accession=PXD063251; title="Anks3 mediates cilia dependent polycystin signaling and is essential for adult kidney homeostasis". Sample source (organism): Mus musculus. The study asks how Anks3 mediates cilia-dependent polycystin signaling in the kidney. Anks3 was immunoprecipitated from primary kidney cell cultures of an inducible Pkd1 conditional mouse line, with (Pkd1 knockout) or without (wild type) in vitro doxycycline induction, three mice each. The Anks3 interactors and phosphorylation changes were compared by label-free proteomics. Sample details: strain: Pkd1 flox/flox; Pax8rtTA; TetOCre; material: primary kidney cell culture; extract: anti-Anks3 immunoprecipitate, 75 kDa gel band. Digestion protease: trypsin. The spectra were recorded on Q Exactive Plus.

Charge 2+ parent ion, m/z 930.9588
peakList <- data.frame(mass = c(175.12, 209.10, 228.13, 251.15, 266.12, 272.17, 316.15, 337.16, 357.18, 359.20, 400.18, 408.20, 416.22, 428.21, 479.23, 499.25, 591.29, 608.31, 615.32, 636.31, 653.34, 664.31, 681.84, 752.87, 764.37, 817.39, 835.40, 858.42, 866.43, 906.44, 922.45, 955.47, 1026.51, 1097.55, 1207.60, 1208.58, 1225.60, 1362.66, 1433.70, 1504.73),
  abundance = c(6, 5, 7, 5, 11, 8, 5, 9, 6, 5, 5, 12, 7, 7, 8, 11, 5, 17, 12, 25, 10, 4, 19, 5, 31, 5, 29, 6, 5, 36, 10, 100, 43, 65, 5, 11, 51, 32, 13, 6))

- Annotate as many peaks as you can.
  175.12 = y1; 272.17 = y2; 359.20 = y3; 615.32 = y6; 858.42 = y8; 955.47 = y9; 1026.51 = y10; 1097.55 = y11; 1225.60 = y12; 1362.66 = y13; 681.84 = y13^2+; 1433.70 = y14; 1504.73 = y15; 752.87 = y15^2+; 817.39 = y16^2+; 228.13 = b3; 357.18 = b4; 428.21 = b5; 499.25 = b6; 636.31 = b7; 764.37 = b8; 835.40 = b9; 906.44 = b10; 1207.60 = y12-18; 1208.58 = y12-17; 608.31 = a7; 922.45 = p-17^2+; 209.10 = internal AH; 266.12 = internal HQ; 337.16 = internal AHQ; 408.20 = internal AAHQ

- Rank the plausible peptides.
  {"GAVEAAHQAAPGWGAQSPR": "confident"}

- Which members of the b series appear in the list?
  b3, b4, b5, b6, b7, b8, b9 and b10.

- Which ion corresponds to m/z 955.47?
  m/z 955.47, ion y9, the last 9 residues (PGWGAQSPR), charge 1+.

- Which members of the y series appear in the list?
  y1, y2, y3, y6, y8, y9, y10, y11, y12, y13, y14, y15 and y16.